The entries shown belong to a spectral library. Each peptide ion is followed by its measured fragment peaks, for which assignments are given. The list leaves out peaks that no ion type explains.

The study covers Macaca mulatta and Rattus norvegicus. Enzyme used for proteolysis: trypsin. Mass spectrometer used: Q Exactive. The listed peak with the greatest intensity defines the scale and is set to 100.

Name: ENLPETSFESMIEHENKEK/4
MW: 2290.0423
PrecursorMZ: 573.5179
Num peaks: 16
226.083 38 b2-H2O
244.091 75 b2
310.138 57 PET-H2O internal
328.148 31 PET internal
339.166 33 b3-H2O
513.766 36 y8^2
579.279 36 y9^2
622.797 100 y10^2
678.314 32 y11-H2O^2
678.814 40 y11-NH3^2
687.320 63 y11^2
760.847 41 y12^2
784.392 73 y6
804.368 41 y13^2
913.429 64 y7
1026.519 44 y8
Estimated confidence: 99%